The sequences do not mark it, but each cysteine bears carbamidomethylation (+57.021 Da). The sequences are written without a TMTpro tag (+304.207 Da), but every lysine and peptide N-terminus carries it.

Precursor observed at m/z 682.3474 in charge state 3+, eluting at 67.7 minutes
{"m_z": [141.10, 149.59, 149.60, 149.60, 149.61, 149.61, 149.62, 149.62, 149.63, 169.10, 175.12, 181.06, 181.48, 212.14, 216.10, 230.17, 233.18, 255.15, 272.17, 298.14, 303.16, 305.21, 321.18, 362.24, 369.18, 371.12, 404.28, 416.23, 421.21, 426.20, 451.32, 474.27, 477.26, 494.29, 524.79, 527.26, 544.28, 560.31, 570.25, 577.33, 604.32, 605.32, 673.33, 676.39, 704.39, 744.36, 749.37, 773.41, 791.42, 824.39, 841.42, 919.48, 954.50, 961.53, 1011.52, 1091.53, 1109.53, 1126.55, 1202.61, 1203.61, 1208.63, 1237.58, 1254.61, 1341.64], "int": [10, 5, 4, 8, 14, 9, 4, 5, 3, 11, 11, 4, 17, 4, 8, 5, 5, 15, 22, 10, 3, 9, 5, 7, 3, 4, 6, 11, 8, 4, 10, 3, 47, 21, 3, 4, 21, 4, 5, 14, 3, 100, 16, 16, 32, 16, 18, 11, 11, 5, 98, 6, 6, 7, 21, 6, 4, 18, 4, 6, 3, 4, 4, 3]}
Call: GDQVSQN(+0.98)GLPAEQGSPR, probability 99%
Molecular formula: C78[13C]7H138N24[15N]2O32 | Theoretical neutral mass: 2044.0146 Da | Species: Mus musculus | Residues the ladder does not order: G14-S15
Peaks accounted for: y1 175.12 | y2 272.17 | y4 416.23 | y5 544.28 | y6 673.33 | y7 744.36 | y8 841.42 | y8(2+) 421.21 | y9 954.50 | y10 1011.52 | y11 1126.55 | y12 1254.61 | y13 1341.64 | b1 362.24 | b2 477.26 | b3 605.32 | b4 704.39 | b5 791.42 | b6 919.48 | b8 1091.53 | y2-17 255.15 | y5-17 527.26 | y8-17 824.39 | y11-17 1109.53 | y12-17 1237.58 | b5-18 773.41 | a3 577.33 | a4 676.39 | int PA-28 141.10 | int PA 169.10 | int SQ 216.10 | int PAE 298.14 | int PAEQ 426.20 | int PAEQGS 570.25 | cleaved tag 305.21

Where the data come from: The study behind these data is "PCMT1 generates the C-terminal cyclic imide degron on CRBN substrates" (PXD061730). Organisms in this study: Homo sapiens and Mus musculus. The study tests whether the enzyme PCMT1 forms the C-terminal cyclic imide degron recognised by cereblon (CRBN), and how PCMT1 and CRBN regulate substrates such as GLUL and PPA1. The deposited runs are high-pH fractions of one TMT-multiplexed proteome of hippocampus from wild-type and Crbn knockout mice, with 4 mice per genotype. The sample: run type: fraction series; material: hippocampus; tmt channels: wild type and Crbn knockout mice (4 each); fraction: 4. Peptides were generated by digestion with trypsin. Spectra from Orbitrap Eclipse, fragmentation method HCD.